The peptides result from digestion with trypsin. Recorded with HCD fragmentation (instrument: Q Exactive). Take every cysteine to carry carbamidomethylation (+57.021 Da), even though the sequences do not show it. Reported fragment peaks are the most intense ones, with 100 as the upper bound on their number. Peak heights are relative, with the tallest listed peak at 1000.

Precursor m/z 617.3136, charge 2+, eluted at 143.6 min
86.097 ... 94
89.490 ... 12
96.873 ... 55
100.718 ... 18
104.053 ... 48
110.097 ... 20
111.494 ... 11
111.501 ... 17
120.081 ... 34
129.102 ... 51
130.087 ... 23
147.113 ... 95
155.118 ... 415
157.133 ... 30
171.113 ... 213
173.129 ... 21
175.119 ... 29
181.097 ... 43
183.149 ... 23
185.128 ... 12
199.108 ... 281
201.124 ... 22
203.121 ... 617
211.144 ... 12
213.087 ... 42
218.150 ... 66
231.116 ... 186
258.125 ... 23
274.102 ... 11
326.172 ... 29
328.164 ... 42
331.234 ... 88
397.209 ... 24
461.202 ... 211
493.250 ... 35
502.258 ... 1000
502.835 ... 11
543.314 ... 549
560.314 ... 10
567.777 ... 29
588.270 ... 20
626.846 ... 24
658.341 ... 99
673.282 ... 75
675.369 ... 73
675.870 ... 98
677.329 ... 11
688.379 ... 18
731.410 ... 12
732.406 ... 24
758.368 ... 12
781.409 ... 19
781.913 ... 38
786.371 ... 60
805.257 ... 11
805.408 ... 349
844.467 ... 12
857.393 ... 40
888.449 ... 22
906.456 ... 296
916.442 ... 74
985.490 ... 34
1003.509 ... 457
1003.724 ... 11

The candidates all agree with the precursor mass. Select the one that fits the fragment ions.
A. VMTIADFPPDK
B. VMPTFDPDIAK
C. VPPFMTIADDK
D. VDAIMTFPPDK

Which one? B, VMPTFDPDIAK.

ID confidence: confident, 99%
Explained peaks: imm. L/I = 86.097 | imm. M = 104.053 | imm. F = 120.081 | y1-H2O = 129.102 | y1-NH3 = 130.087 | y1 = 147.113 | IA-CO internal = 157.133 | PT-CO internal = 171.113 | PT-H2O internal = 181.097 | IA internal = 185.128 | PT internal = 199.108 | y2-NH3 = 201.124 | a2 = 203.121 | DP internal = 213.087 | y2 = 218.150 | b2 = 231.116 | PDI internal = 326.172 | y3 = 331.234 | PDIA internal = 397.209 | PTFD internal = 461.202 | y9-H2O++ = 493.250 | y9++ = 502.258 | y5 = 543.314 | y10++ = 567.777 | y6 = 658.341 | PTFDPD internal = 673.282 | y7 = 805.408 | y8-H2O = 888.449 | y8 = 906.456 | y9-H2O = 985.490 | y9 = 1003.509